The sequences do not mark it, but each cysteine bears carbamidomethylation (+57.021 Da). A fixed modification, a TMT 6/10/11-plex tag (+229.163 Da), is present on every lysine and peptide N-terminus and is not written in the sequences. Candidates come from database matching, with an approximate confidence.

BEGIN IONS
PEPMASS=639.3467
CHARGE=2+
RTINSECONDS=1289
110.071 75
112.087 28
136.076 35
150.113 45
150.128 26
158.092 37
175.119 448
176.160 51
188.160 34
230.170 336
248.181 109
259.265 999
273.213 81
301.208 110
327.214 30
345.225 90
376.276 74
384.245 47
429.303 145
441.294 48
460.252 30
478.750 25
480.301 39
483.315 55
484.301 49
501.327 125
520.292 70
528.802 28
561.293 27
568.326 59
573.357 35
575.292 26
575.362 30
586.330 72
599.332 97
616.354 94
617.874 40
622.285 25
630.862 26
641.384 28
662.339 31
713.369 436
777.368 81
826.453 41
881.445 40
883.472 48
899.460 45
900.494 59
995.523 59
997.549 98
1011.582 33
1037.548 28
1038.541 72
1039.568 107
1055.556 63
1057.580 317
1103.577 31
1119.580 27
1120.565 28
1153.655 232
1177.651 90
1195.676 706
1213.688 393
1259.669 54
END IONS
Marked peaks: y1 +R 175.119, y4 +IGR 501.327, y5 +D 616.354, b1 +A 301.208, b4 +M(ox)VN(deam) 662.339, b5 +D 777.368, b8 +IGR 1103.577, y1-17 158.092, y4-18 483.315, y4-17 484.301, y5-17 599.332, y6-18 713.369, b2-64 384.245, b6-64 826.453, b7-64 883.472, a1 273.213, int(IGR) 327.214, imm R-17 112.087, whole tag 230.170
Sequence: AM(ox)VN(deam)DIGRR
How sure: very weak, 30%

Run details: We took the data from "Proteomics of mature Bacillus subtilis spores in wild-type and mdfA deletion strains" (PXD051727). Organism(s): Bacillus subtilis PY79. Sample details: strain: PY79; material: mature spores; extract: high pH reversed-phase peptide fraction; fraction: 2. Proteolytic enzyme: trypsin. MS/MS acquired on Orbitrap Fusion.